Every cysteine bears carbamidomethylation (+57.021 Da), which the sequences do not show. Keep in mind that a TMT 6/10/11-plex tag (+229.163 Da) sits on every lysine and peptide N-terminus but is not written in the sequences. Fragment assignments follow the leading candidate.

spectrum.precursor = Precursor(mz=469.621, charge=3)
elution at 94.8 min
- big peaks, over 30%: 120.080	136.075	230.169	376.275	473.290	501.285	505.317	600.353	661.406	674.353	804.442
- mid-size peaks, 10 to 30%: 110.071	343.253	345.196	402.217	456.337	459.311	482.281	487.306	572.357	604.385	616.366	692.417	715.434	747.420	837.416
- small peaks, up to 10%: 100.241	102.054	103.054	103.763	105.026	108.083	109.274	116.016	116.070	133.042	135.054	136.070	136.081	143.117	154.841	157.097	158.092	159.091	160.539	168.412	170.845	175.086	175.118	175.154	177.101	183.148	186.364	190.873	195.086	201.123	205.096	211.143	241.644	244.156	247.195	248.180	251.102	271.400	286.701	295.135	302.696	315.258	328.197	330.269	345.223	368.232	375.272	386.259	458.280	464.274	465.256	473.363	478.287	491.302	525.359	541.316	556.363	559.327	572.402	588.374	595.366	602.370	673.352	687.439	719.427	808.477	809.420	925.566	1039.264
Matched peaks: [(175.118, "y1 +R"), (345.223, "y3 +GI"), (482.281, "y4 +H"), (241.644, "y4++"), (595.366, "y5 +I"), (692.417, "y6 +P"), (343.253, "b1 +L"), (456.337, "b2 +L"), (616.366, "b3 +C"), (715.434, "b4 +V"), (925.566, "b6 +PI"), (158.092, "y1-NH3"), (328.197, "y3-NH3"), (464.274, "y4-H2O"), (465.256, "y4-NH3"), (315.258, "a1"), (588.374, "a3"), (687.439, "a4"), (110.071, "Imm-H"), (133.042, "Imm-C(cam)"), (230.169, "whole tag")]
Best candidate: LLCVPIHGIR [90%]
Chemical formula: C61[13C]4H112N17[15N]O14S | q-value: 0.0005 | Protein: Inositol-1-monophosphatase (IMPA1, A0ABI7W7E2) | Order taken from the database: G8-I9
Further peaks fit a co-eluting peptide: DGVVFGVEK [z=3] - y1 376.275, b2 402.217, b3 501.285, y2 505.317, b4 600.353, y3 604.385, y4 661.406, b5 747.420, b6 804.442, y5 808.477

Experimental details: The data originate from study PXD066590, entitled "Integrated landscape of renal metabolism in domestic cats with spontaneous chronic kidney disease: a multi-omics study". Source species: Felis catus. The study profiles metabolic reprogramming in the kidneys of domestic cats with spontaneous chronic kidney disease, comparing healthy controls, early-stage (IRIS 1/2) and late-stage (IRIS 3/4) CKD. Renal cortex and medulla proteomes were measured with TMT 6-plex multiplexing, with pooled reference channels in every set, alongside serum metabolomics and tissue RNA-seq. Sample conditions: material: kidney cortex. Protease for the digest: trypsin. These spectra were measured on Orbitrap Fusion Lumos.